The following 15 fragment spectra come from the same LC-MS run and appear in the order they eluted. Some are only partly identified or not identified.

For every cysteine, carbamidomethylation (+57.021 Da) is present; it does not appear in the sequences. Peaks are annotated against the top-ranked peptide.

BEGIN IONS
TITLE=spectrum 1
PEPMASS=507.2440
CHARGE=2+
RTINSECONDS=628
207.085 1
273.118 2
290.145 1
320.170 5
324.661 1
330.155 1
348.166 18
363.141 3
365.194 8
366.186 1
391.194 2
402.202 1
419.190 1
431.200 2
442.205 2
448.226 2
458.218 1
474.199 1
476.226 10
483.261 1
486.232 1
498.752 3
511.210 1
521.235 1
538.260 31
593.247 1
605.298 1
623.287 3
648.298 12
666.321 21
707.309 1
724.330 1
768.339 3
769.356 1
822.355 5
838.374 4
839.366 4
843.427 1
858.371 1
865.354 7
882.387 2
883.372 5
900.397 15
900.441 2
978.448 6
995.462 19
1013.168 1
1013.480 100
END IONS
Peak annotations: 290.145: y2; 391.194: y3; 538.260: y4; 666.321: y5; 900.397: y7; 348.166: b3; 476.226: b4; 623.287: b5; 724.330: b6; 839.366: b7; 273.118: y2-NH3; 521.235: y4-NH3; 648.298: y5-H2O; 324.661: y5-H2O^2+; 882.387: y7-H2O; 883.372: y7-NH3; 330.155: b3-H2O; 458.218: b4-H2O; 707.309: b6-NH3; 822.355: b7-NH3; 320.170: a3; 448.226: a4; 1013.480: precursor; 363.141: N[Ammonia-loss]HQ internal
What it could be:
  LN[Ammonia-loss]HQFTDR 0.70
  something else 0.30

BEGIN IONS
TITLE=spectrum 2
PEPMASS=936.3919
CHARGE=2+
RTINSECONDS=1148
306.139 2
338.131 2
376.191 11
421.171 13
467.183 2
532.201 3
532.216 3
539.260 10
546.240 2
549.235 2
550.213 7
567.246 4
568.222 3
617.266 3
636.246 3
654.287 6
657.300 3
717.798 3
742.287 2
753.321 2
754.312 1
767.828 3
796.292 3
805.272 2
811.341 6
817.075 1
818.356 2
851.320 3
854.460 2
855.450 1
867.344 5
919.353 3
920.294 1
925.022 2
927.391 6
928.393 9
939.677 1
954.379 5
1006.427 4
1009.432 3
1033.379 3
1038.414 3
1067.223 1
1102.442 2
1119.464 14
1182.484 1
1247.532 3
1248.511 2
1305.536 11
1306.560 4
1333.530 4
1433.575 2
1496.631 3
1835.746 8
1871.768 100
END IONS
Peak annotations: 376.191: y3; 539.260: y4; 654.287: y5; 1119.464: y9; 1248.511: y10; 1305.536: y11; 1433.575: y12; 767.828: y13^2+; 811.341: y14^2+; 338.131: b3; 567.246: b5; 867.344: b8; 954.379: b9; 1333.530: b12; 1102.442: y9-NH3; 421.171: b4-H2O; 549.235: b5-H2O; 550.213: b5-NH3; 1038.414: b10-NH3; 927.391: precursor-H2O^2+; 1871.768: precursor
What it could be:
  SYSTQGQ[Deamidated]NSTYDYSNR 0.95
Modifications: deamidation on Q7

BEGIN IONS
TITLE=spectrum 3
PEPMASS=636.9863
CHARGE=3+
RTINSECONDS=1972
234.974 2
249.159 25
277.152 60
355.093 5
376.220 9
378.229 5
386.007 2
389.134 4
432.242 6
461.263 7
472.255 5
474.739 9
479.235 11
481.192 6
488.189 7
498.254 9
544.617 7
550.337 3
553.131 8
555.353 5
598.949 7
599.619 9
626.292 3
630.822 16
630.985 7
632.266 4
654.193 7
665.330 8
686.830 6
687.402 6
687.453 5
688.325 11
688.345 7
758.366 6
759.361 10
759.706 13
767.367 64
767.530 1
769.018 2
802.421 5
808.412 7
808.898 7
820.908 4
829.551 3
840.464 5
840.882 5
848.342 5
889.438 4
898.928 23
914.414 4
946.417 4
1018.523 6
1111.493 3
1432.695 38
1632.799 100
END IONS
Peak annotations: 550.337: y4; 687.402: y5; 802.421: y6; 630.822: y10^2+; 688.325: y11^2+; 1432.695: y12; 767.367: y13^2+; 1632.799: y14; 277.152: b2; 376.220: b3; 758.366: y13-H2O^2+; 889.438: y15-H2O^2+; 249.159: a2; 630.985: precursor-H2O^3+; 389.134: TGN[Deamidated]D internal
What it could be:
  IYVTGN[Deamidated]DKTNDHVIYR 0.95
Modifications: deamidation on N6

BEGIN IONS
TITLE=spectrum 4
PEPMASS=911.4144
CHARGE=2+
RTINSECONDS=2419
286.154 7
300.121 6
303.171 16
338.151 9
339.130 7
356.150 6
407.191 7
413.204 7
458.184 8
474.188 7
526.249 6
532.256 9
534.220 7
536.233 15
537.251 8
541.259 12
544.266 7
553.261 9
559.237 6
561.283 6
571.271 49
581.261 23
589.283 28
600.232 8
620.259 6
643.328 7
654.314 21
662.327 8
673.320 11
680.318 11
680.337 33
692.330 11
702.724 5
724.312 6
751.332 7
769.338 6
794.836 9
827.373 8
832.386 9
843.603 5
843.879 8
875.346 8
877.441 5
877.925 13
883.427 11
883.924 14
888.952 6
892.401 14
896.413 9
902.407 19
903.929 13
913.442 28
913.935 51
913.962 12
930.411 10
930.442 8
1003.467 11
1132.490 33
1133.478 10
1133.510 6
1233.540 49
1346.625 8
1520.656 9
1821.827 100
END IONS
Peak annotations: 581.261: y4; 680.337: y5; 930.442: y7; 1132.490: y9; 1233.540: y10; 1346.625: y11; 832.386: y14^2+; 589.283: b6; 892.401: b9; 286.154: y2-NH3; 662.327: y5-H2O; 458.184: b5-H2O; 571.271: b6-H2O; 902.407: precursor-H2O^2+; 1821.827: precursor
What it could be:
  GTSETLTN[Deamidated]SSYVYDQR 0.85
  something else 0.15
Modifications: deamidation on N8

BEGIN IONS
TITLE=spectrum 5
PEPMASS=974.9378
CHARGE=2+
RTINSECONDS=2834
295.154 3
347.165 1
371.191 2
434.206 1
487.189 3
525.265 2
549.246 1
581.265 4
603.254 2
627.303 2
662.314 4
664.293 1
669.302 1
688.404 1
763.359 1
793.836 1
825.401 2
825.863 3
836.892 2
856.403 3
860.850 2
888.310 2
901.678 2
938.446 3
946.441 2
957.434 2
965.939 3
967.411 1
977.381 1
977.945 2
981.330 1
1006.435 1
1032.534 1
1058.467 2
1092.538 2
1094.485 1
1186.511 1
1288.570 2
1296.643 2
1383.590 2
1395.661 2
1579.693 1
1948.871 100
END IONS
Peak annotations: 581.265: y5; 856.403: y7; 1186.511: y10; 371.191: b4; 662.314: b6; 763.359: b7; 1006.435: b9; 965.939: precursor-H2O^2+; 1948.871: precursor
What it could be:
  IN[Deamidated]AAYQTENSFQDAGYR 0.80
  something else 0.20

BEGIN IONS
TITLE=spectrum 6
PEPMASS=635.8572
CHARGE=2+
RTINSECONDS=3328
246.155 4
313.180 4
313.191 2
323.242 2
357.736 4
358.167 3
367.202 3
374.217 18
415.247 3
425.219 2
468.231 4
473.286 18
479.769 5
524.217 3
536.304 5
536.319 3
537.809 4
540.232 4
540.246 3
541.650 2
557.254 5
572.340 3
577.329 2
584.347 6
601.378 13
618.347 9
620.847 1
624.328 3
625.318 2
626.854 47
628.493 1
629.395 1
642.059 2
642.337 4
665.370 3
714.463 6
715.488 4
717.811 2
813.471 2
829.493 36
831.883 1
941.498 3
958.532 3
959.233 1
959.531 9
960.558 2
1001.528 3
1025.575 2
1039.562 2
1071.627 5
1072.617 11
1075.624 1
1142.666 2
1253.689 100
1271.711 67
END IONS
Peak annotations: 246.155: y2; 374.217: y3; 473.286: y4; 601.378: y5; 714.463: y6; 357.736: y6^2+; 829.493: y7; 415.247: y7^2+; 958.532: y8; 479.769: y8^2+; 1071.627: y9; 536.304: y9^2+; 1142.666: y10; 313.191: b3; 557.254: b5; 1025.575: b9; 584.347: y5-NH3; 941.498: y8-NH3; 540.232: b5-NH3; 626.854: precursor-H2O^2+
What it could be:
  QALEDLKVQAR 0.99
Modifications: none; Cleavage: one end was not made by the enzyme

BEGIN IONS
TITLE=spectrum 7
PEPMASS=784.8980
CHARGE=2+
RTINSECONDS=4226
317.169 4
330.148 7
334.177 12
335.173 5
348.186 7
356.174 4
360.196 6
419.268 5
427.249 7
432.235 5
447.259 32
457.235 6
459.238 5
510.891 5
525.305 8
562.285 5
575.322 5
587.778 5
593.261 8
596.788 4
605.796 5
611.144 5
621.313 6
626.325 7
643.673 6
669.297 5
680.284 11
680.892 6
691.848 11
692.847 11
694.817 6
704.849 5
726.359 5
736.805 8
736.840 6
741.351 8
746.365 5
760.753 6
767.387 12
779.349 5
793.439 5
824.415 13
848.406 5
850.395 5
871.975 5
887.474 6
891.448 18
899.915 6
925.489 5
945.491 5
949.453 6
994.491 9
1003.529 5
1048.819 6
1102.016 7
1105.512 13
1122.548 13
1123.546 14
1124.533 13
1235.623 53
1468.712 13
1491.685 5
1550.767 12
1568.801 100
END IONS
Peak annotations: 824.415: y7; 994.491: y9; 1122.548: y10; 1235.623: y11; 691.848: y12^2+; 334.177: b3; 447.259: b4; 575.322: b5; 1105.512: y10-NH3; 726.359: y13-H2O^2+; 626.325: b6-H2O; 419.268: a4; 1568.801: precursor; 1123.546: y10 isotope
What it could be:
  VSFLQS[Dehydrated]TTNLDFSK 0.25
  VSFLQST[Dehydrated]TNLDFSK 0.15
  something else 0.60

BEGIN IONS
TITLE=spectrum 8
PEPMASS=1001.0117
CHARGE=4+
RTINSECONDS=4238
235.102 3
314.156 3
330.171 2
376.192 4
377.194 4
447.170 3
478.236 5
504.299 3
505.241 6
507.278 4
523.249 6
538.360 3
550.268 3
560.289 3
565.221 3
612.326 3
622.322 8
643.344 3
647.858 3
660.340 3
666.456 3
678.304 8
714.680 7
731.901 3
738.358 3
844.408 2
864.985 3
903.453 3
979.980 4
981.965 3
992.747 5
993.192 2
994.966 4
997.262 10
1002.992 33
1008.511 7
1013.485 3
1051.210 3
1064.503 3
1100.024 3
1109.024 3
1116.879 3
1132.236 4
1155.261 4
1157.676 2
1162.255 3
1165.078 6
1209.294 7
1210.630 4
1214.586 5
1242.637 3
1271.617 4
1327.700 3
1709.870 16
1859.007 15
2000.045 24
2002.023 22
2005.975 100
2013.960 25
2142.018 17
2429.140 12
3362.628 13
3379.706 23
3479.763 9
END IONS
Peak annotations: 504.299: y10^2+; 1709.870: y17; 2013.960: y20; 2142.018: y21; 714.680: y21^3+; 738.358: y22^3+; 1214.586: y24^2+; 376.192: b3; 523.249: b4; 622.322: b5; 1859.007: b17; 1242.637: b35^3+; 505.241: b4-H2O; 538.360: PLIIT internal
What it could be:
  EFVFVNNGTKPLIITNAQGSCGCTVPTSPKEPIAPGAK via the M+1 peak 0.60
  EFVFVNNGTKPLIITN[Deamidated]AQGSCGCTVPTSPKEPIAPGAK 0.10
  EFVFVNNGTKPLIITNAQ[Deamidated]GSCGCTVPTSPKEPIAPGAK 0.05
  something else 0.25

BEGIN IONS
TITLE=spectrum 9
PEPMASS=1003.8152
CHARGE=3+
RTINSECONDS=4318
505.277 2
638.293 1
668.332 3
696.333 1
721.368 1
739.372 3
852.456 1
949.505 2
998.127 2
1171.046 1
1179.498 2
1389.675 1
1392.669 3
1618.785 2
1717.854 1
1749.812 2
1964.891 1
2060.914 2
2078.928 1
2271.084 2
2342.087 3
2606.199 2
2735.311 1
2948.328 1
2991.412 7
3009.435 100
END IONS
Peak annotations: 505.277: y4; 668.332: y5; 739.372: y6; 852.456: y7; 949.505: y8; 1389.675: y12; 1618.785: y14; 1717.854: y15; 1179.498: b11; 696.333: b13^2+; 1749.812: b16; 2060.914: b19; 2271.084: b21; 2342.087: b22; 2606.199: b24; 721.368: y6-H2O; 638.293: b12-NH3^2+; 998.127: precursor-NH3^3+; 3009.435: precursor
What it could be:
  DANGHYYGISTIVTQENT[Dehydrated]NPLAYTQTR 0.30
  something else 0.70

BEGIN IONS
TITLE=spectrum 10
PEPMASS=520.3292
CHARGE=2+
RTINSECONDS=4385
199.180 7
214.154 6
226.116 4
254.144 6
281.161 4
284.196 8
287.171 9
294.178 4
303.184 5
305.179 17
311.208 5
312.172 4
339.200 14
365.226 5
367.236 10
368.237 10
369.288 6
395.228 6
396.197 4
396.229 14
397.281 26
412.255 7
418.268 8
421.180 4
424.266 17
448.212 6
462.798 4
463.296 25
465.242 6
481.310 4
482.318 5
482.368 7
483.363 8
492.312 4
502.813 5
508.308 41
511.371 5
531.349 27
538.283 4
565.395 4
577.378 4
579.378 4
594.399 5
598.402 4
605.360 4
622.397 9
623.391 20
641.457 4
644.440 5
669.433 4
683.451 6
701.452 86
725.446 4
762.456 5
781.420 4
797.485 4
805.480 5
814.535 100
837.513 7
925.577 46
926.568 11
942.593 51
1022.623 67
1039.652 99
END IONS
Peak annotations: 305.179: y3; 418.268: y4; 531.349: y5; 644.440: y6; 701.452: y7; 814.535: y8; 942.593: y9; 226.116: b2; 339.200: b3; 396.229: b4; 622.397: b6; 287.171: y3-H2O; 683.451: y7-H2O; 925.577: y9-NH3; 462.798: y9-H2O^2+; 463.296: y9-NH3^2+; 605.360: b6-NH3; 805.480: b8-NH3; 311.208: a3; 594.399: a6; 1039.652: precursor; 284.196: LGI internal; 397.281: LGIL internal; 412.255: QLGI internal
What it could be:
  PQLGILLSAK 0.95
  PQIGILLSAK 0.05
Modifications: none; Cleavage: one end was not made by the enzyme

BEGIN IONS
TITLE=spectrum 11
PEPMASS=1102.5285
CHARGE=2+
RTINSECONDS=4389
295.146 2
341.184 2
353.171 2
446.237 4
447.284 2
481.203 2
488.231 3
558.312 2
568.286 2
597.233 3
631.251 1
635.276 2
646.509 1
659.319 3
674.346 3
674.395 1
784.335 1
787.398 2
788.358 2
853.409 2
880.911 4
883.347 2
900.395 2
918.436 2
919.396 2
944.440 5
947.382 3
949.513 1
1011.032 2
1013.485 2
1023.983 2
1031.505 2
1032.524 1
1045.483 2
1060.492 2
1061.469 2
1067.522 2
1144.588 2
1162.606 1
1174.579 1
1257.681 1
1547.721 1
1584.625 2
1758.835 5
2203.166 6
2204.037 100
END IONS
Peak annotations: 674.346: y6; 1031.505: y9; 1144.588: y10; 1257.681: y11; 1758.835: y15; 446.237: b4; 947.382: b8; 1060.492: b9; 900.395: y8-H2O; 1013.485: y9-H2O; 919.396: a8
What it could be:
  LGFQPDECLIIEDNQN[Deamidated]GIK 0.65
  LGFQPDECLIIEDN[Deamidated]QNGIK 0.15
  LGFQPDECLIIEDNQ[Deamidated]NGIK 0.10

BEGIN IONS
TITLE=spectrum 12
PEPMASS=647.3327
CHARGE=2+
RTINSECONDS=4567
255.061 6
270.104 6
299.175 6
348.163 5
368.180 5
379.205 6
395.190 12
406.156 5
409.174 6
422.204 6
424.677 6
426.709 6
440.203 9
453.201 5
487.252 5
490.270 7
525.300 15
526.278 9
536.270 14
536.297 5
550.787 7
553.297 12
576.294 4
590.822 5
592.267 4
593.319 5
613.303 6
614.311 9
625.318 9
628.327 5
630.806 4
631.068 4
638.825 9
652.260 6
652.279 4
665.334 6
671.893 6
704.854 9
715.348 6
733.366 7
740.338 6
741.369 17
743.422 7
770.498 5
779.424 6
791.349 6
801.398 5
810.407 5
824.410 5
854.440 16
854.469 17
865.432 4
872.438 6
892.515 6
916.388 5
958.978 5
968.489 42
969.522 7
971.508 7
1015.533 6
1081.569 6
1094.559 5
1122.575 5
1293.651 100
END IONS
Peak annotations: 379.205: y3; 526.278: y4; 613.303: y5; 741.369: y6; 854.440: y7; 968.489: y8; 1081.569: y9; 440.203: b4; 553.297: b5; 422.204: b4-H2O; 536.270: b5-NH3; 525.300: a5; 638.825: precursor-NH3^2+; 1293.651: precursor
What it could be:
  PDINLQSFFGR 0.99
Modifications: none; Cleavage: one end was not made by the enzyme

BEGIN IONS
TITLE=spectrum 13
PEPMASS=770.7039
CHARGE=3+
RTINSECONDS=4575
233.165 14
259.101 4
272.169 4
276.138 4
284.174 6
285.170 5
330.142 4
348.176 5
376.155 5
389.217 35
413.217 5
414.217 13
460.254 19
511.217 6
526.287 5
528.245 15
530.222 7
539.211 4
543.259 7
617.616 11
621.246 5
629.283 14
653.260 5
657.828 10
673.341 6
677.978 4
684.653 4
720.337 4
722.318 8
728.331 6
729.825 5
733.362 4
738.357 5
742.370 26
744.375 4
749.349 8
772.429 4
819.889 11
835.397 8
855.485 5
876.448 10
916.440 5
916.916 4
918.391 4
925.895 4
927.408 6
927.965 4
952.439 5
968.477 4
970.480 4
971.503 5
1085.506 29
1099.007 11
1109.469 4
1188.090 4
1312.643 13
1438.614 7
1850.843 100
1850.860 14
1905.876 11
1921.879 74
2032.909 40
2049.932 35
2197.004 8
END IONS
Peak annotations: 284.174: y2; 413.217: y3; 528.245: y4; 629.283: y5; 742.370: y6; 970.480: y8; 1085.506: y9; 543.259: y9^2+; 1312.643: y11; 738.357: y12^2+; 819.889: y13^2+; 1850.843: y15; 1921.879: y16; 2049.932: y17; 2197.004: y18; 1099.007: y18^2+; 389.217: b3; 460.254: b4; 835.397: b7; 511.217: y4-NH3; 916.916: y15-H2O^2+; 952.439: y16-H2O^2+; 2032.909: y17-NH3; 1438.614: b12-NH3; 233.165: a2; 539.211: PDYY internal; 653.260: PDYYN internal
What it could be:
  LFQAPDYYNLDDLLTDEHK 0.99
Modifications: none; Cleavage: one end was not made by the enzyme

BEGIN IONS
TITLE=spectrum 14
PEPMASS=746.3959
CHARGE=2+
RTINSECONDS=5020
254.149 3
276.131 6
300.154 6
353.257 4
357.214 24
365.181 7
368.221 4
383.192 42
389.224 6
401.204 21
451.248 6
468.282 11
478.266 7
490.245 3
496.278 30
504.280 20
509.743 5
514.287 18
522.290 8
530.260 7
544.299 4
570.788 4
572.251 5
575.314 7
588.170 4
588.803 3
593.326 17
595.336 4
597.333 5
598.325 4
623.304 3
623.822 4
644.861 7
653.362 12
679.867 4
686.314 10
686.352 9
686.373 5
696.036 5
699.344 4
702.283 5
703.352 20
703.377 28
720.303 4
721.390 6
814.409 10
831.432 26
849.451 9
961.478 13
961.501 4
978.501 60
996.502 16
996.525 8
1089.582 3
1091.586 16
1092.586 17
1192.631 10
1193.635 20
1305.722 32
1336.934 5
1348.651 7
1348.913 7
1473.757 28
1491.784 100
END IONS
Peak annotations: nothing assigned
What it could be: unidentified

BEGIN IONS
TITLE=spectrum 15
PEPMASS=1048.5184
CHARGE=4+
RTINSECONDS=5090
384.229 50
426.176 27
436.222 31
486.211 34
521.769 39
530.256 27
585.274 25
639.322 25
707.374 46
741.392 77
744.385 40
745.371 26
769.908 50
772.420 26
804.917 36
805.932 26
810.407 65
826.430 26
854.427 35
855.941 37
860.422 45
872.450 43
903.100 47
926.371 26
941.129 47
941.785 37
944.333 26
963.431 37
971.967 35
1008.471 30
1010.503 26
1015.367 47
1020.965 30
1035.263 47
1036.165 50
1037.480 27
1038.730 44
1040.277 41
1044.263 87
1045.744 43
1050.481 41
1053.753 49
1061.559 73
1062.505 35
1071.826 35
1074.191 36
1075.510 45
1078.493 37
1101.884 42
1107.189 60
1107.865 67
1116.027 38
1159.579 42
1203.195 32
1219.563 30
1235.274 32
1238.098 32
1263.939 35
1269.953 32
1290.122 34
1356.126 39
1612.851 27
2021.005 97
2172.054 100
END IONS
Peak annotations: 741.392: y14^2+; 769.908: y15^2+; 855.941: y17^2+; 2021.005: y19; 707.374: y20^3+; 1290.122: y24^2+; 860.422: y24^3+; 903.100: y25^3+; 941.129: y26^3+; 1159.579: y33^3+; 1269.953: y36^3+; 384.229: b4; 772.420: b8; 1612.851: b16; 1238.098: y23-NH3^2+; 585.274: b6-NH3; 1044.263: precursor-NH3^4+
What it could be:
  NGLVSMLGVTNGNLNQSNEEVFYTAGPN[Deamidated]TNTTHSPSILAK 0.40
  NGLVSMLGVTNGNLNQSNEEVFYTAGPNTN[Deamidated]TTHSPSILAK 0.35
  something else 0.25

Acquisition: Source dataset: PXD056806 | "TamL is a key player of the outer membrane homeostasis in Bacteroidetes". The biological material was derived from Flavobacterium johnsoniae. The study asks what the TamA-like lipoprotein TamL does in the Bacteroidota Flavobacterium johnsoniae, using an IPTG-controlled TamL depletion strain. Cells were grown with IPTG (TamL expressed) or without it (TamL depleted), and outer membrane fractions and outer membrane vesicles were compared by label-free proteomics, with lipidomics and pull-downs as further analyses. Experimental condition: medium: CYE medium. Proteins were digested with trypsin. Tandem mass spectra were obtained on timsTOF Pro.